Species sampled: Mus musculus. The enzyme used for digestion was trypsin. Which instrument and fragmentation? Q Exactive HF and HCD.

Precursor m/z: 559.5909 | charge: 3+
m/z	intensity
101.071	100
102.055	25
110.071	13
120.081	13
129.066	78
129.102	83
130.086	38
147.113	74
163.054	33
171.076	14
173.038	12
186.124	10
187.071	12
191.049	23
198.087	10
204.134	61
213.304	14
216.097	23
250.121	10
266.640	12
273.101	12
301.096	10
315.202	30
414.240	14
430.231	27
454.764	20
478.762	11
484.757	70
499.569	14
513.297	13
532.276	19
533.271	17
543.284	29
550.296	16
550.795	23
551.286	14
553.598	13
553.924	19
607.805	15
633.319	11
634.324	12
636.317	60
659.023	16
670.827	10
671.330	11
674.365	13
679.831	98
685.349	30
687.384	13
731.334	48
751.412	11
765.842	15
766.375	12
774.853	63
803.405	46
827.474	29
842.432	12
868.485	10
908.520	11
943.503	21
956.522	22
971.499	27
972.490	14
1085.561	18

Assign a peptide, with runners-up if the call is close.
GASCSGEEEGARLPEGK (99%)

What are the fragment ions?
101.071: a2, 679.831: y13++, 129.102: y1-H2O, 129.066: b2, 147.113: y1, 774.853: y15++, 204.134: y2, 636.317: y12++, 731.334: y14++, 130.086: y1-NH3, 163.054: int SC-CO, 827.474: y8, 543.284: y10++, 430.231: y4, 102.055: Imm-E, 191.049: int SC, 216.097: b3, 956.522: y9, 1085.561: y10, 607.805: y11++, 414.240: y8++, 173.038: int SC-H2O, 187.071: int GE, 478.762: y9++, 671.330: y13-H2O++ 13C, 198.087: b3-H2O, 186.124: y2-H2O, 670.827: y13-H2O++, 301.096: b4-H2O